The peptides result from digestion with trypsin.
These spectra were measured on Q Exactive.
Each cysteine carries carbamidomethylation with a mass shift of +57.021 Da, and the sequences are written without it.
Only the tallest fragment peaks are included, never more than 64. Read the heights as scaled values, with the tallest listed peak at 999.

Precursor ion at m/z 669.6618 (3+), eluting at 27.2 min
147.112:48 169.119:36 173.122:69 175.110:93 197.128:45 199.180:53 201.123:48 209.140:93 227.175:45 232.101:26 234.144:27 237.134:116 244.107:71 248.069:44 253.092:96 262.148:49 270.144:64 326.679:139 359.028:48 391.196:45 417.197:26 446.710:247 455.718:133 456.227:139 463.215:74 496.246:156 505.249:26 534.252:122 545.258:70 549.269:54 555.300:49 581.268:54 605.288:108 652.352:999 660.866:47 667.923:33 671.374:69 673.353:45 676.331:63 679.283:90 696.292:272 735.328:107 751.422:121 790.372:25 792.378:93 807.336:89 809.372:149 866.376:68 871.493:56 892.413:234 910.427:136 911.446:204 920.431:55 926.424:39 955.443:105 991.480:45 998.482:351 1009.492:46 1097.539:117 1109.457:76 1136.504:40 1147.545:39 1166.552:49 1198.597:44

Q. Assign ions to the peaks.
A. 262.148: y(2) | 456.227: y(4) | 555.300: y(5) | 652.352: y(6) | 326.679: y(6)++ | 751.422: y(7) | 911.446: y(8) | 998.482: y(9) | 1097.539: y(10) | 549.269: y(10)++ | 1198.597: y(11) | 237.134: b(2) | 581.268: b(6) | 696.292: b(7) | 809.372: b(8) | 910.427: b(9) | 455.718: b(9)++ | 1009.492: b(10) | 505.249: b(10)++ | 892.413: b(9)-H2O | 446.710: b(9)-H2O++ | 991.480: b(10)-H2O | 496.246: b(10)-H2O++ | 209.140: a(2) | 197.128: internal VP | 201.123: internal TV | 248.069: internal SC

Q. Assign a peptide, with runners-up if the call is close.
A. HVDTGADITVSCVPVGHSR, 99%